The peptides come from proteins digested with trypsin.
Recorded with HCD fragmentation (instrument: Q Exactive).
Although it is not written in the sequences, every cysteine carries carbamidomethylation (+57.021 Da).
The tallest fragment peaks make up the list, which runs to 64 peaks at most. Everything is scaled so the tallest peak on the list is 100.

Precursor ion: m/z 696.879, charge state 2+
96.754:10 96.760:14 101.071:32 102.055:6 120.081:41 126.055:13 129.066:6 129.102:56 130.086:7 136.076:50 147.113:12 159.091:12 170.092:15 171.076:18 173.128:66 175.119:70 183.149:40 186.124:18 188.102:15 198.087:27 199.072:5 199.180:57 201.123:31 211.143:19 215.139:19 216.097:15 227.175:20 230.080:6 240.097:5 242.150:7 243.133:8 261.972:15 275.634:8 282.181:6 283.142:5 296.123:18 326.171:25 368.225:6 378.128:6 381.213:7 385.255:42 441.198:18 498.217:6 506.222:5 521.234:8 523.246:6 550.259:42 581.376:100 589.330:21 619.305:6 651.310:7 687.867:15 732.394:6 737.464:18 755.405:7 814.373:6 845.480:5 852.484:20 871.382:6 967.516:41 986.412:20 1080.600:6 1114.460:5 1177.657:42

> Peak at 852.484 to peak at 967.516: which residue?
The gap comes to 115.032. The residue that fits is aspartate (D), residue mass 115.027.

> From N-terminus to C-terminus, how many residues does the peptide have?
A total of 13 residues.

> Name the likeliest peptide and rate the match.
  QSPIDDGVPVPIR	99%

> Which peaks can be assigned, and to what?
| m/z | ion |
|---|---|
| 175.12 | y1 |
| 385.26 | y3 |
| 581.38 | y5 |
| 737.46 | y7 |
| 852.48 | y8 |
| 967.52 | y9 |
| 1080.60 | y10 |
| 1177.66 | y11 |
| 589.33 | y11++ |
| 216.10 | b2 |
| 368.23 | y3-NH3 |
| 198.09 | b2-H2O |
| 199.07 | b2-NH3 |
| 296.12 | b3-NH3 |
| 523.25 | b5-H2O |
| 101.07 | a1 |
| 188.10 | a2 |
| 687.87 | precursor-H2O++ |
| 326.17 | internal PID |
| 441.20 | internal PIDD |
| 498.22 | internal PIDDG |

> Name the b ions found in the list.
b2.

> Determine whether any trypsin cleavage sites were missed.
It has none.